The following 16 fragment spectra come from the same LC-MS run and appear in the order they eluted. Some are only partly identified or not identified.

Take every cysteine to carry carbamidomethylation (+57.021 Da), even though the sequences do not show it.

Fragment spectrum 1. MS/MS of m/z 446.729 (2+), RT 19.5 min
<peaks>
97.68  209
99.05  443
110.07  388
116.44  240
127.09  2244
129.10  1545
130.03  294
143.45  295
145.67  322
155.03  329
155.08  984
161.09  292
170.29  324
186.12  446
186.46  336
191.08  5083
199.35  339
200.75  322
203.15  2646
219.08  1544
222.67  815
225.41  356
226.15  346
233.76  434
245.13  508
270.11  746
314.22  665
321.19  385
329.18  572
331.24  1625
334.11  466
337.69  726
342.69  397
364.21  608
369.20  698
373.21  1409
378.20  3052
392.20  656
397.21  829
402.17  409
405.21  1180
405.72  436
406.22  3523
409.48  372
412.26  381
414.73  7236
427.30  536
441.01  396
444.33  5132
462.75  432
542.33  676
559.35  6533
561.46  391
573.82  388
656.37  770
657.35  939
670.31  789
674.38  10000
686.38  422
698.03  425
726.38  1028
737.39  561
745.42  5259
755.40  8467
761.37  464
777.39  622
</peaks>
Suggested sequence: M(ox)ADDLKR(me2), probable, 90%
Monoisotopic mass: 891.4484 Da
Intensity explained: 60%
Order not fixed by the main ion series: none
Fragment assignments: 674.38 y5; 414.73 precursor-CH4SO^2+; 559.35 y4; 745.42 y6; 444.33 y3; 191.08 a2; 203.15 y1; 331.24 y2; 219.08 b2; 373.21 y6^2+; 155.08 b2-CH4SO; 657.35 y5-NH3; 656.37 y5-H2O; 270.11 b3-CH4SO; 337.69 y5^2+; 542.33 y4-NH3; 314.22 y2-NH3; 364.21 y6-H2O^2+; 329.18 y5-NH3^2+; 427.30 y3-NH3; 334.11 b3; 186.12 y1-NH3

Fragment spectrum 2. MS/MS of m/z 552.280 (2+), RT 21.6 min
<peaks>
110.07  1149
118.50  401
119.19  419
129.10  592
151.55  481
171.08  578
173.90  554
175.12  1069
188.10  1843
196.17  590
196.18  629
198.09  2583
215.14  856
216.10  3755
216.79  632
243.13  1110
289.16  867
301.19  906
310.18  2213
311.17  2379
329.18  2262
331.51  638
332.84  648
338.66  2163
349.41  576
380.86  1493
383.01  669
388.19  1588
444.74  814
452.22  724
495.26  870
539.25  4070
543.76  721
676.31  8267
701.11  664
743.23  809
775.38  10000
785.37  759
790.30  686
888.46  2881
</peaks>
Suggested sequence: none found

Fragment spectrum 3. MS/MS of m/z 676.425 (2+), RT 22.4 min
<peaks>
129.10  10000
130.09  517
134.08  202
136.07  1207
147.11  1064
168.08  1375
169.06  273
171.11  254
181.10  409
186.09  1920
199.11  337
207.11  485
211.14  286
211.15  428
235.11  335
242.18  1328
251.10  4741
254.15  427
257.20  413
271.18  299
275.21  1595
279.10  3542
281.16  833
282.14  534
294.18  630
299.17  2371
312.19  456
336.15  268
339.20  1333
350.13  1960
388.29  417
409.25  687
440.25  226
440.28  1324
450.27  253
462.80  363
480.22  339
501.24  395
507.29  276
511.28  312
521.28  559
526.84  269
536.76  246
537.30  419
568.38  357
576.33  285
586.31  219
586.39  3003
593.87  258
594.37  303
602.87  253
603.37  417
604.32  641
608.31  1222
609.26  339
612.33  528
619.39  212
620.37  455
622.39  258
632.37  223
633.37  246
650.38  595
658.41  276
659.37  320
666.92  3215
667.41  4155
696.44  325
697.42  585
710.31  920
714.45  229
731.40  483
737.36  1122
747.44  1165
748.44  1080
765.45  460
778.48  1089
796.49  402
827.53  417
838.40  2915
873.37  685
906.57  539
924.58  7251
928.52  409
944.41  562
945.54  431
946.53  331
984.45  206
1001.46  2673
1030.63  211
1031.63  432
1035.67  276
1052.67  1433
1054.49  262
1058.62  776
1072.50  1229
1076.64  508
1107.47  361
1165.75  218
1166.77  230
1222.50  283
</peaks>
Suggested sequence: QGIKPLQPTLKK via the M+1 peak, secure, 99%
Monoisotopic mass: 1349.8395 Da
Intensity explained: 62%
Order not fixed by the main ion series: Q1-G2, P8-T9
Fragment assignments: 129.10 y1-H2O; 924.58 y8; 667.41 precursor-NH3^2+; 666.92 precursor-H2O^2+; 586.39 y5; 299.17 b3; 186.09 b2; 275.21 y2; 1052.67 y9; 168.08 b2-H2O; 339.20 int. PLQ; 242.18 int. IK; 440.28 int. PTLK; 747.44 b7-H2O; 748.44 b7-NH3; 147.11 y1; 281.16 b3-H2O; 1058.62 b10-H2O; 409.25 b4-H2O; 294.18 int. PTL-H2O; 650.38 int. PLQPTL; 697.42 y6-NH3; 906.57 y8-H2O; 282.14 b3-NH3; 130.09 y1-NH3; 1076.64 b10; 765.45 b7; 312.19 int. PTL; 620.37 b6-NH3; 945.54 b9-H2O; 537.30 int. PLQPT; 388.29 y3; 827.53 y7; 257.20 y2-H2O; 181.10 int. PT-H2O; 462.80 y8^2+; 568.38 y5-H2O; 199.11 int. PT; 946.53 b9-NH3; 696.44 y6-H2O; 594.37 b11-H2O^2+ isotope; 271.18 a3; 211.14 int. PL; 507.29 b5-NH3; 169.06 b2-NH3; 526.84 y9^2+; 593.87 b11-H2O^2+; 171.11 int. GI; 602.87 b11^2+; 714.45 y6; 440.25 int. LQPT; 1165.75 y10; 619.39 b6-H2O

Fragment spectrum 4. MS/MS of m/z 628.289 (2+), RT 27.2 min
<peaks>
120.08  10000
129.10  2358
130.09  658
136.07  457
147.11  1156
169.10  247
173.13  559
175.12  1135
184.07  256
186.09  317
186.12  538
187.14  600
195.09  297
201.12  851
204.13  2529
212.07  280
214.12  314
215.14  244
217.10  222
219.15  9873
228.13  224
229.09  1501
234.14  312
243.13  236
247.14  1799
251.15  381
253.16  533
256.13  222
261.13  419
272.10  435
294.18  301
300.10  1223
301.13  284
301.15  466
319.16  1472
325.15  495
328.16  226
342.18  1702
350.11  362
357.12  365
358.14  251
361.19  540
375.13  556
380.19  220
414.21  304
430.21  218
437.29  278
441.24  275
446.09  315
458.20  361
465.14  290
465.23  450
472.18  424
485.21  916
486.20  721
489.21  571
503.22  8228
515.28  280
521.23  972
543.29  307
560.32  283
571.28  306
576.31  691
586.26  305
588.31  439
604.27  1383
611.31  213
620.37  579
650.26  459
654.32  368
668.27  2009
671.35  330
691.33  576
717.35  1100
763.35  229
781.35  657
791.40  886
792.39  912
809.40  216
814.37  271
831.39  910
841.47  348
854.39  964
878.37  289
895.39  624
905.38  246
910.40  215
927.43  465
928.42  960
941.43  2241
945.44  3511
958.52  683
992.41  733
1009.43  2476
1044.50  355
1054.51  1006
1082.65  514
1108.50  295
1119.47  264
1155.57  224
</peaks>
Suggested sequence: FVNNLM(ox)W(ox)DGK, probable, 90%
Monoisotopic mass: 1254.5703 Da
Intensity explained: 69%
Order not fixed by the main ion series: none
Fragment assignments: 120.08 immonium F; 219.15 a2; 503.22 y4-H2O; 945.44 y8-CH4SO; 204.13 y2; 1009.43 y8; 129.10 y1-H2O; 668.27 y5; 247.14 b2; 342.18 int. NNL; 229.09 int. NN; 319.16 y3; 604.27 y5-CH4SO; 147.11 y1; 717.35 y6-CH4SO; 521.23 y4; 831.39 y7-CH4SO; 992.41 y8-NH3; 130.09 y1-NH3; 781.35 y6; 895.39 y7; 489.21 int. NNLM(ox); 375.13 int. W(ox)DG; 361.19 b3; 186.12 y2-H2O; 301.15 y3-H2O; 650.26 y5-H2O; 588.31 b5; 261.13 int. LM(ox); 350.11 int. M(ox)W(ox); 458.20 b4-NH3; 1044.50 y9-CH4SO; 671.35 b6-CH4SO; 214.12 int. VN; 571.28 b5-NH3; 1108.50 y9; 465.14 int. M(ox)W(ox)D; 878.37 y7-NH3; 560.32 a5; 441.24 int. VNNL; 763.35 y6-H2O; 328.16 int. VNN; 228.13 int. NL

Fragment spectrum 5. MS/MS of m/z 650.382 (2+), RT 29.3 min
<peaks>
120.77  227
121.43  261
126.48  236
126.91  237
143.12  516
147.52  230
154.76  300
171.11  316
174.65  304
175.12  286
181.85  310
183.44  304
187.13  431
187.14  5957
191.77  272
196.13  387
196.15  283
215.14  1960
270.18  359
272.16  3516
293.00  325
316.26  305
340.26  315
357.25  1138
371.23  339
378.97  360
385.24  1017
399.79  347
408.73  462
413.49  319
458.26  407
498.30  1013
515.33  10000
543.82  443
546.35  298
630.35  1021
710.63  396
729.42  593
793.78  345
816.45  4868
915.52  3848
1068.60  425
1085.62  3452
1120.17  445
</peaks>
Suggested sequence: TIGLVSVDPSK(me2)R, probable, 85%
Monoisotopic mass: 1298.7558 Da
Intensity explained: 84%
Order not fixed by the main ion series: T1-I2, P9-K11
Fragment assignments: 515.33 y4; 187.14 a2; 816.45 y7; 915.52 y8; 272.16 b3; 1085.62 y10; 215.14 b2; 357.25 a4; 630.35 y5; 385.24 b4; 498.30 y4-NH3; 729.42 y6; 143.12 int. IG-CO; 408.73 y7^2+; 1068.60 y10-NH3; 458.26 y8^2+; 270.18 int. GLV; 171.11 int. IG; 175.12 y1

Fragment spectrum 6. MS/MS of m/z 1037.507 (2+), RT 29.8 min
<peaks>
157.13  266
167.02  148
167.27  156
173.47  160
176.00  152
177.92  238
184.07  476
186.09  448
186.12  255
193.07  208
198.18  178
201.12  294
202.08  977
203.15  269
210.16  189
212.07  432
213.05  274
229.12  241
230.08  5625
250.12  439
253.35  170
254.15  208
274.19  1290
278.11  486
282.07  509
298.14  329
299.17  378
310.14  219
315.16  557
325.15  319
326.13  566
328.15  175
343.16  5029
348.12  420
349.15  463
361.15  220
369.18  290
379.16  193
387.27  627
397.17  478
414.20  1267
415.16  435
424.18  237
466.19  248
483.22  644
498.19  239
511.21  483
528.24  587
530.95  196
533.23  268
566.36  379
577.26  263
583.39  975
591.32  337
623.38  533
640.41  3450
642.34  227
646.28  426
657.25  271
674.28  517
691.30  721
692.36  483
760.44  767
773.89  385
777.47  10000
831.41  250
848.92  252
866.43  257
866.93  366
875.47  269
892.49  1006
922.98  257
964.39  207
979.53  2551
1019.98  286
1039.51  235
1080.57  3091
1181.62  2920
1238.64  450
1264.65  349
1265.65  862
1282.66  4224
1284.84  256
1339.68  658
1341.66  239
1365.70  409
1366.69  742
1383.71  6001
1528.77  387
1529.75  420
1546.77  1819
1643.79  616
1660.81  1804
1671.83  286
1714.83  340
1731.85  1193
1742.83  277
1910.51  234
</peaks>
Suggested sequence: NDIANYTTTTSDHGPVIAR(me2), probable, 90%
Monoisotopic mass: 2073.0127 Da
Intensity explained: 86%
Order not fixed by the main ion series: N1-D2, P15-V16
Fragment assignments: 777.47 y7; 1383.71 y13; 230.08 b2; 343.16 b3; 1282.66 y12; 640.41 y6; 1080.57 y10; 1181.62 y11; 979.53 y9; 1546.77 y14; 1660.81 y15; 274.19 y2; 414.20 b4; 1731.85 y16; 892.49 y8; 202.08 a2; 583.39 y5; 1265.65 y12-NH3; 760.44 y7-NH3; 1366.69 y13-NH3; 691.30 b6; 387.27 y3; 1643.79 y15-NH3; 528.24 b5; 326.13 b3-NH3; 315.16 a3; 623.38 y6-NH3; 674.28 b6-NH3; 278.11 int. NY; 692.36 y13^2+; 511.21 b5-NH3; 397.17 b4-NH3; 349.15 int. ANY; 186.09 int. AN; 250.12 int. NY-CO; 212.07 b2-H2O; 1529.75 y14-NH3; 1365.70 y13-H2O; 1528.77 y14-H2O; 773.89 y14^2+; 566.36 y5-NH3; 299.17 int. IAN; 866.93 y16^2+ isotope; 1264.65 y12-H2O; 1714.83 y16-NH3; 591.32 y11^2+; 325.15 b3-H2O; 201.12 int. DI-CO; 213.05 b2-NH3; 875.47 y8-NH3; 203.15 y1; 866.43 y16^2+; 922.98 y17^2+; 186.12 y1-NH3; 229.12 int. DI; 361.15 int. NYT-H2O; 254.15 int. GPV; 379.16 int. NYT

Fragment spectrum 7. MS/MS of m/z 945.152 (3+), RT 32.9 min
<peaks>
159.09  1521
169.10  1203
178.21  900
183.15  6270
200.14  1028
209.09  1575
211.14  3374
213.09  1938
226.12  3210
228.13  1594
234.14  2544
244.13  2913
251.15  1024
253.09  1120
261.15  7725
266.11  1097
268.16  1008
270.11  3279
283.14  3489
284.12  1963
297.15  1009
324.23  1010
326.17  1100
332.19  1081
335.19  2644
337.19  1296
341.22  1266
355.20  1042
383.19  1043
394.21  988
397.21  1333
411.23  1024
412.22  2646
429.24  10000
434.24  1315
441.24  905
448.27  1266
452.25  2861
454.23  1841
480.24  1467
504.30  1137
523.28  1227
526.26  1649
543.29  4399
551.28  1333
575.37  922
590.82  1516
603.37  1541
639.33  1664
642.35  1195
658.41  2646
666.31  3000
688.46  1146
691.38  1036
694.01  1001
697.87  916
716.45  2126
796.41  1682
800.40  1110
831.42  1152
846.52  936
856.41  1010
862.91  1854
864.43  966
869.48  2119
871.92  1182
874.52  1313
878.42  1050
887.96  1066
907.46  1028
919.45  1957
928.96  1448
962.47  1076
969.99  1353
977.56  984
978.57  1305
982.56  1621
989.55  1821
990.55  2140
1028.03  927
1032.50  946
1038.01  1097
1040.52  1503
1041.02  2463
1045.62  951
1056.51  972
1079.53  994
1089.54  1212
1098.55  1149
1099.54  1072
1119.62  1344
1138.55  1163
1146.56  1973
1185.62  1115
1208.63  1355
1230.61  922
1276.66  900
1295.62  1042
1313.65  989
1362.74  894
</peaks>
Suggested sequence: IPN(deam)GPIADKWTNYKDHINLVNPANK, secure, 98%
Monoisotopic mass: 2832.4559 Da
Intensity explained: 42%
Order not fixed by the main ion series: I6-D8, K9-Y13, K14-D15, N18-L19, N24-K25
Fragment assignments: 429.24 y4; 261.15 y2; 183.15 a2; 543.29 y5; 283.14 int. NPA; 211.14 b2; 270.11 int. PN(deam)G; 244.13 y2-NH3; 452.25 a5; 412.22 y4-NH3; 869.48 y8; 526.26 y5-NH3; 982.56 y9; 159.09 immonium W; 480.24 b5; 1119.62 y10; 397.21 int. PIAD; 551.28 int. PN(deam)GPIA; 341.22 int. INL; 642.35 y6; 326.17 b3; 332.19 y3; 383.19 b4; 355.20 a4; 907.46 y24^3+; 411.23 y4-H2O; 268.16 int. GPI; 1028.03 y17^2+; 1362.74 y12

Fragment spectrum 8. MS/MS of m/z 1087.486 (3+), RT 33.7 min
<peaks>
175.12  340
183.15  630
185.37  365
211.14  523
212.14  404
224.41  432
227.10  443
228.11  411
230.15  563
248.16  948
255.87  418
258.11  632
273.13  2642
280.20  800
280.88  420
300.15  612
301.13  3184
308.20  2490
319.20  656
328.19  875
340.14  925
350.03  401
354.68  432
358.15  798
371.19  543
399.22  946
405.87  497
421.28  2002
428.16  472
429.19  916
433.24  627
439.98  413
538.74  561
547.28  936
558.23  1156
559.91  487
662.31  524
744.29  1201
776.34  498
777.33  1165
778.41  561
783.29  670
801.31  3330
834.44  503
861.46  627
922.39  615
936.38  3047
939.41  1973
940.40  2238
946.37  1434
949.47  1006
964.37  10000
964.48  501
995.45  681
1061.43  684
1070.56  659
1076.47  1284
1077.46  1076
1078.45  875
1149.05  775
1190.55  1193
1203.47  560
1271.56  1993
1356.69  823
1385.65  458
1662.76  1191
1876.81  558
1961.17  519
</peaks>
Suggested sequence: HYGAEGEGYPPIIGAGGN(deam)GCILHYNDNNATK, favoured, 75% or HYGAEGEGYPPIIGAGGNGCILHYN(deam)DNNATK, outside chance, 15%
The fragments leave the site open.
Fragment assignments for the first candidate: 964.37 b9; 801.31 b8; 301.13 b2; 936.38 a9; 273.13 a2; 308.20 int. PPI; 421.28 int. PPII; 1271.56 b12; 939.41 y8; 946.37 b9-H2O; 1076.47 y9; 744.29 b7; 558.23 b5; 248.16 y2; 547.28 y5; 340.14 b3-H2O; 429.19 b4; 358.15 b3; 1149.05 y22^2+; 1061.43 b10; 995.45 y19^2+; 783.29 b8-H2O; 319.20 y3; 258.11 int. GAE; 183.15 int. PI-CO; 433.24 y4; 922.39 y8-NH3; 230.15 y2-H2O; 538.74 y9^2+; 1876.81 y18; 662.31 y6; 211.14 int. PI; 776.34 y7

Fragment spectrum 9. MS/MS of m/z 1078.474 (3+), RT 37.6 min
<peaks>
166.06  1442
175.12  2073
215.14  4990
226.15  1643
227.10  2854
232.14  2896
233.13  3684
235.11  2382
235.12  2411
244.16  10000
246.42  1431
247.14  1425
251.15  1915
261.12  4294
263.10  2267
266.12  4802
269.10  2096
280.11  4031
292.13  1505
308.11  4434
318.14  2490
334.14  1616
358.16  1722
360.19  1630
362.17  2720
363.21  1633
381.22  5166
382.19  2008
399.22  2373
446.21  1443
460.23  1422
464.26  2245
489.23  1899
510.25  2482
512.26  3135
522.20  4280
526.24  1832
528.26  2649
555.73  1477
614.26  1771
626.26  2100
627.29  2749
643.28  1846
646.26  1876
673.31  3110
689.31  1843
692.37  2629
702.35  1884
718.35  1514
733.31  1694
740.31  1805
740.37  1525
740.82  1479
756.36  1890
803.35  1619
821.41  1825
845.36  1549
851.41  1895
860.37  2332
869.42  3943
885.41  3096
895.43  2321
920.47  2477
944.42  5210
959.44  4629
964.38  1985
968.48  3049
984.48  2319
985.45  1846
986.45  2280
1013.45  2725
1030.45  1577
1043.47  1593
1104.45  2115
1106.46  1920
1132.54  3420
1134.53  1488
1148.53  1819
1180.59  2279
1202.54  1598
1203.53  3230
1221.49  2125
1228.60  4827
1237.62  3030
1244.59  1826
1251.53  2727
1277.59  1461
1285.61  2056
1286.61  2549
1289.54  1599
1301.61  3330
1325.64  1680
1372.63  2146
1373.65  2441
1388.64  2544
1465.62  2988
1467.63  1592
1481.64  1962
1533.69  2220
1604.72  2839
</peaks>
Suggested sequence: LM(ox)HQYNGVCFVDFACSGPYVEIDMHPK via the M+3 peak, probable, 95%
Monoisotopic mass: 3229.4130 Da
Intensity explained: 36%
Order not fixed by the main ion series: L1-M2, H3-Q4, C9-D12, F13-S16, P18-Y19, P26-K27
Fragment assignments: 244.16 y2; 381.22 y3; 1228.60 y10; 959.44 b8; 261.12 b2; 522.20 int. CFVD; 869.42 y7; 233.13 a2; 1301.61 b11-CH4SO; 512.26 y4; 968.48 y8; 627.29 y5; 362.17 int. FVD; 1286.61 y11 isotope; 318.14 int. GPY; 860.37 b7; 895.43 b8-CH4SO; 1285.61 y11; 489.23 int. PYVE; 851.41 y7-H2O; 689.31 b5; 526.24 b4; 358.16 int. EID; 226.15 y2-H2O; 363.21 y3-H2O; 360.19 int. PYV; 803.35 b6; 334.14 int. DFA; 1202.54 b10-CH4SO; 740.37 y6; 740.82 b12^2+

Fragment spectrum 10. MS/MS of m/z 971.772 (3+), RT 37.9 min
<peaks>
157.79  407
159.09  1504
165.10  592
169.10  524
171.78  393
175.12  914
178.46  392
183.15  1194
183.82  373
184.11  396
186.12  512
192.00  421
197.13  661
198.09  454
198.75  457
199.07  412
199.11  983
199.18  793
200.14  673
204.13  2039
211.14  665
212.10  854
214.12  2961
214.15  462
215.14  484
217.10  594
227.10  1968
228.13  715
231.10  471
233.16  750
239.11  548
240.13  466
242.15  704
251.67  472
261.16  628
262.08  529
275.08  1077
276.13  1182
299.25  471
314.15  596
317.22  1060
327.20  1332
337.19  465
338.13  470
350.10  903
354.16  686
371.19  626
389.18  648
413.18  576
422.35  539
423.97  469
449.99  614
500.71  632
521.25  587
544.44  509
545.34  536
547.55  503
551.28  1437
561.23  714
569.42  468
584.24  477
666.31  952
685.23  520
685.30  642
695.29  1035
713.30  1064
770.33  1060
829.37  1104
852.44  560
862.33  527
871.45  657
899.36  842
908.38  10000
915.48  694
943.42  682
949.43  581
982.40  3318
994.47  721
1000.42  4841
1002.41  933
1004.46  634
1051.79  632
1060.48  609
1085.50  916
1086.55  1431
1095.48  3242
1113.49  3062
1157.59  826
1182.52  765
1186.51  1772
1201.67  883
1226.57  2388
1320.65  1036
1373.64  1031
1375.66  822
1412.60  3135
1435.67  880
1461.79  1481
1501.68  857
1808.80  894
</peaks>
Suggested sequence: NCTVTHGETILFQPEWGNYDM(diox)AIGK, probable, 85%
Monoisotopic mass: 2912.3109 Da
Intensity explained: 36%
Order not fixed by the main ion series: N1-C2, T3-H6, P14-E15, W16-G17, M21-A22, G24-K25
Fragment assignments: 982.40 b9-H2O; 1095.48 b10-H2O; 1412.60 y12; 1113.49 b10; 1226.57 b11; 204.13 y2; 1186.51 y10; 159.09 immonium W; 551.28 y5; 829.37 y7; 275.08 b2; 713.30 b6; 770.33 b7; 317.22 y3; 695.29 b6-H2O; 1373.64 b12; 666.31 y6; 1085.50 a10; 350.10 int. DM(diox)A; 899.36 b8; 242.15 int. AIG; 943.42 y8; 685.30 a6; 500.71 b9^2+; 413.18 int. PEW; 186.12 y2-H2O; 584.24 int. PEWGN

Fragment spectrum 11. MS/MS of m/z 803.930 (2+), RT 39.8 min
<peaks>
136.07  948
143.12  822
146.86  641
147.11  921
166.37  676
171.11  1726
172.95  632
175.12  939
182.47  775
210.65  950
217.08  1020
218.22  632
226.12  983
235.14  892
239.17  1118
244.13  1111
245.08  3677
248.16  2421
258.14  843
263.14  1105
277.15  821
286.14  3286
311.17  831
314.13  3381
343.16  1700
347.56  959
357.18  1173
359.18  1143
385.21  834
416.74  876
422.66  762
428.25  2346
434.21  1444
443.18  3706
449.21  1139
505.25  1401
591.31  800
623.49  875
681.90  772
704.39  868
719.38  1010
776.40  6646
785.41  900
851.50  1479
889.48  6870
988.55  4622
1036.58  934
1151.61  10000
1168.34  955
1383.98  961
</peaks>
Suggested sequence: VADGIYVIGTLAGW(ox)R, favoured, 75%
Fragment assignments: 1151.61 y10; 889.48 y8; 776.40 y7; 988.55 y9; 286.14 b3; 171.11 b2; 343.16 b4; 434.21 y3; 505.25 y4; 357.18 int. ADGI; 359.18 y2-H2O; 263.14 int. YV; 719.38 y6; 136.07 immonium Y; 175.12 y1; 235.14 int. YV-CO; 258.14 a3; 143.12 a2; 277.15 int. IY

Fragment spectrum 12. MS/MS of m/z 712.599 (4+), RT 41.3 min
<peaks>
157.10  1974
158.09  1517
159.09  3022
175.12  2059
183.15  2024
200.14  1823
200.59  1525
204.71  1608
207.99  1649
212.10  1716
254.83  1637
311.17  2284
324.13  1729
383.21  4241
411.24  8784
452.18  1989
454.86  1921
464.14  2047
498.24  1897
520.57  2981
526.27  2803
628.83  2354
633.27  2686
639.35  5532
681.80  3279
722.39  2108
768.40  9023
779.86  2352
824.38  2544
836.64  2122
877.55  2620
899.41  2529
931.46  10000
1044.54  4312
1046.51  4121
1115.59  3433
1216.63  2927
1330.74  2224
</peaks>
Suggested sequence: GVPSDWATHMIGHELTALYEIDHAR(me2), outside chance, 25%
Fragment assignments: 931.46 y7; 768.40 y6; 411.24 y3; 639.35 y5; 1044.54 y8; 1115.59 y9; 159.09 immonium W; 1216.63 y10; 526.27 y4; 311.17 y5-H2O^2+; 157.10 b2; 324.13 int. GHE

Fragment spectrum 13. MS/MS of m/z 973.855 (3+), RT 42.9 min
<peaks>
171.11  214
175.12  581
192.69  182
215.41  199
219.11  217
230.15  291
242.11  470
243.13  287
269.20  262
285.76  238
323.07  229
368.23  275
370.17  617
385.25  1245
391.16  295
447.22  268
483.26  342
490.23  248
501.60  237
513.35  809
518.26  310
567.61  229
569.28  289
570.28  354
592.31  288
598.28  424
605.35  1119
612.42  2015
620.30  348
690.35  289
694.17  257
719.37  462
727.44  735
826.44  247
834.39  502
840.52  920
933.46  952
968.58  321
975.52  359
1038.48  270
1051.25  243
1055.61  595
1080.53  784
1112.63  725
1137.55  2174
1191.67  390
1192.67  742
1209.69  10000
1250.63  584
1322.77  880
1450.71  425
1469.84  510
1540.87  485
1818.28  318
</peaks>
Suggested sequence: TKGGM(diox)IVDVFGIEAFLPGSQIDVKPIR, probable, 85%
Monoisotopic mass: 2918.5576 Da
Intensity explained: 87%
Order not fixed by the main ion series: T1-K2, G3-I6, P25-I26
Fragment assignments: 1209.69 y11; 1137.55 b11; 612.42 y5; 385.25 y3; 605.35 y11^2+; 933.46 b9; 840.52 y7; 1322.77 y12; 513.35 y4; 1080.53 b10; 1192.67 y11-NH3; 727.44 y6; 1112.63 y10; 370.17 int. PGSQ; 1055.61 y9; 1250.63 b12; 175.12 y1; 1469.84 y13; 834.39 b8; 1540.87 y14; 242.11 int. PGS; 719.37 b7; 1450.71 b14; 598.28 int. PGSQID; 1191.67 y11-H2O; 620.30 b6; 483.26 int. PGSQI; 968.58 y8; 391.16 int. GGM(diox)I; 230.15 b2; 569.28 b11^2+; 243.13 int. IE; 368.23 y3-NH3; 447.22 int. FGIE; 219.11 int. AF; 171.11 int. GI

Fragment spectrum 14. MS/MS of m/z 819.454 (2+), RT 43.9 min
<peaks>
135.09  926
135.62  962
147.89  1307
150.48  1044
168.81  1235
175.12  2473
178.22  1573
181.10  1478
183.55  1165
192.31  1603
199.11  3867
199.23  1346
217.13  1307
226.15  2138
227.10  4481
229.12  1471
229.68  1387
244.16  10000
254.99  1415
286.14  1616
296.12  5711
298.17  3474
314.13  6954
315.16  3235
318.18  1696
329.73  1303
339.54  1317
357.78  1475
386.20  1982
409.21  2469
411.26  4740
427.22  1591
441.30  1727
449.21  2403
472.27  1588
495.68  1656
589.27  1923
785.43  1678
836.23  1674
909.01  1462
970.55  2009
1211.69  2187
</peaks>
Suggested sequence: (+26)-EASIQISNIALIDPK, uncertain, 40%
Fragment assignments: 244.16 y2; 314.13 b3; 296.12 b3-H2O; 227.10 b2; 199.11 a2; 315.16 int. ISN; 409.21 b4-H2O; 1211.69 y11; 226.15 y2-H2O; 970.55 y9; 386.20 int. SNIA; 286.14 a3; 427.22 b4; 472.27 y4; 229.12 int. ID

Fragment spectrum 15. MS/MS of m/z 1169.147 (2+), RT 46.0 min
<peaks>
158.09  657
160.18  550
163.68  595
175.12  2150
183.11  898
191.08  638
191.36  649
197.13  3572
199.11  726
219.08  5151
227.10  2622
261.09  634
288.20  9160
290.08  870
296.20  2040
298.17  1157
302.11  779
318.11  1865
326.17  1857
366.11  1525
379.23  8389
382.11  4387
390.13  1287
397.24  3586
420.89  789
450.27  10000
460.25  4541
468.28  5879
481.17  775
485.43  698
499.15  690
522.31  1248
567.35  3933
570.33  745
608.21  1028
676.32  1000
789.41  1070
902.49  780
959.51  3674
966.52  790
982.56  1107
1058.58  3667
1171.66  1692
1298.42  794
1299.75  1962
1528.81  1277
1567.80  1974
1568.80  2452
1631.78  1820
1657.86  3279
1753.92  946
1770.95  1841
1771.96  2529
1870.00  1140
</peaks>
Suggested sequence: (+26)-LGVTAVIENDKIVGIITDGDIR, probable, 90%
Monoisotopic mass: 2336.2951 Da
Intensity explained: 65%
Order not fixed by the main ion series: L1-G2, N9-D10, T17-D18, G19-D20
Fragment assignments: 450.27 b5-H2O; 288.20 y2; 379.23 b4-H2O; 468.28 b5; 460.25 y4; 567.35 b6; 959.51 y9; 1058.58 y10; 397.24 b4; 197.13 b2; 1657.86 y15; 1771.96 y16 isotope; 175.12 y1; 296.20 b3; 1299.75 y12; 1770.95 y16; 1171.66 y11; 1528.81 y14; 789.41 y7; 676.32 y6; 1753.92 y16-NH3; 902.49 y8; 158.09 y1-NH3

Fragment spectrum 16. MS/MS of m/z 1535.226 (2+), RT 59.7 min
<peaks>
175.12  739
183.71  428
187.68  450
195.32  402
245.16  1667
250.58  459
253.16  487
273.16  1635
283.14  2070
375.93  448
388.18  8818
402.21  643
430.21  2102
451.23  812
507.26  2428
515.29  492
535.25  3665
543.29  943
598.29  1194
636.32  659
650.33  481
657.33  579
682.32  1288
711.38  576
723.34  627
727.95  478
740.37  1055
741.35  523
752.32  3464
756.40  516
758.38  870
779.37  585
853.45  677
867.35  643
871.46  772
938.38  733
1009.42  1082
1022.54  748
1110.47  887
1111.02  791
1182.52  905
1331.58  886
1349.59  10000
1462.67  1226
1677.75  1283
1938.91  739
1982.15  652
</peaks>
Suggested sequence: (+26)-VFDFFPAPGQFINTLPAATAADTDETMR, probable, 90%
Monoisotopic mass: 3068.4590 Da
Intensity explained: 77%
Order not fixed by the main ion series: V1-F2, A7-I12, N13-T14, P16-A18, T23-M27
Fragment assignments: 1349.59 y13; 388.18 b3; 535.25 b4; 752.32 y6; 507.26 a4; 430.21 int. PGQF; 283.14 int. PGQ; 245.16 a2; 273.16 b2; 682.32 b5; 1677.75 y16; 1462.67 y14; 598.29 int. PAPGQF; 1009.42 y9; 543.29 int. PGQFI; 1110.47 y10; 1331.58 y13-H2O; 451.23 int. PAPGQ; 175.12 y1; 938.38 y8; 867.35 y7; 779.37 b6; 657.33 int. PGQFIN

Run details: The biological material was derived from Flavobacterium johnsoniae UW101. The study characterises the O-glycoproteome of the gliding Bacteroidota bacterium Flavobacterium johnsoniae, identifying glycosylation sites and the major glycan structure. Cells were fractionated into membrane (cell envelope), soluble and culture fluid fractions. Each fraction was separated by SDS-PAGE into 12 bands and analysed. Conditions of this sample: strain: UW101; material: soluble fraction; extract: SDS-PAGE gel bands, trypsin digest. Proteins were subjected to digestion with trypsin. What were the spectra measured on? Orbitrap Fusion Lumos.